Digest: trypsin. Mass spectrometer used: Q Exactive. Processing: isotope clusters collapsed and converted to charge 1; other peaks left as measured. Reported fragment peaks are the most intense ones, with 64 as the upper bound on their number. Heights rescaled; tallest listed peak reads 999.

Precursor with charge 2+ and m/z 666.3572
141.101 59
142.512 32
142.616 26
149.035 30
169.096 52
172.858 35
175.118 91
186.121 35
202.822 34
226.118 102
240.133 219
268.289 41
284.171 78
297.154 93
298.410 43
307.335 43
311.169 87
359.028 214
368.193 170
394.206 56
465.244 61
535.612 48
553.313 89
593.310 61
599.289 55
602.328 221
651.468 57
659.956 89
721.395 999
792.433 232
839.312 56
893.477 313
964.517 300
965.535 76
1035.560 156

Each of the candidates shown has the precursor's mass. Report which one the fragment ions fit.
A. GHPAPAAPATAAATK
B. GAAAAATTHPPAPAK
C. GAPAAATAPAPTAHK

C
b and y ions that find a matching peak: 1 for A, 2 for B and 12 for C.

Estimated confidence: 0.99
Peak annotations: 141.101 -> internal AP-CO | 169.096 -> internal AP | 226.118 -> b(3) | 240.133 -> internal APA | 284.171 -> y(2) | 297.154 -> b(4) | 311.169 -> internal APAA | 368.193 -> b(5) | 553.313 -> y(5) | 593.310 -> b(14)^2+ | 602.328 -> y(13)^2+ | 721.395 -> y(7) | 792.433 -> y(8) | 893.477 -> y(9) | 964.517 -> y(10) | 1035.560 -> y(11)